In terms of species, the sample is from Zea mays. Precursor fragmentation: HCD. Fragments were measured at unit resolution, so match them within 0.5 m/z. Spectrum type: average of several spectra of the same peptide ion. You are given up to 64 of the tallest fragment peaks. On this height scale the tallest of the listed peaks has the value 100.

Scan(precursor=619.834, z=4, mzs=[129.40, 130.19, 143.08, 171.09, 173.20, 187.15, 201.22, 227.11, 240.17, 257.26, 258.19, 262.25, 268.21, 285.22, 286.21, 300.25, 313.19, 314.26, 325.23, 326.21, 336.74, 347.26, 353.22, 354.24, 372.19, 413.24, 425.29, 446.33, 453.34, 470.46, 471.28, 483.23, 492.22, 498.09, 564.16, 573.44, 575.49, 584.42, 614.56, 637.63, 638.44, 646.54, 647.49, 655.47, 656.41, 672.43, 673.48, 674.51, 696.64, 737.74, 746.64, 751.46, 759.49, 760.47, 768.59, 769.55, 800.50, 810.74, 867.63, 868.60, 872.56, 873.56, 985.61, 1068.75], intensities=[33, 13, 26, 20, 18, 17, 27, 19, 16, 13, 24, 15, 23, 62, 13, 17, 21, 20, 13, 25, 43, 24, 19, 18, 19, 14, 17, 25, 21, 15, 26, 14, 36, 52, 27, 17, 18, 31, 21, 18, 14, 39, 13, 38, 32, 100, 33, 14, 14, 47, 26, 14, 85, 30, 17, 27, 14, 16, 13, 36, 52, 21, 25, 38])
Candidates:
1. FHSVISFKPTM[Oxidation]VTILSPEVAEK	99%
PTMs: oxidation on M11; Monoisotopic mass: 2475.3083 Da; Matched intensity: 47%; Order taken from the database: F1-H2, S6-M11, V12-T13, A20-K22
Matched peaks:
143.08 b2 2+
257.26 a2
258.19 y2-H2O
285.22 b2
347.26 y3
372.19 b3
446.33 y4
453.34 b4-H2O
471.28 b4
498.09 b13 3+
575.49 y5
584.42 b5
637.63 b11-H2O 2+
646.54 b11 2+
672.43 y6
673.48 y6 13C
746.64 b13 2+
759.49 y7
760.47 y7 13C
800.50 b7-H2O
872.56 y8
873.56 y8 13C
985.61 y9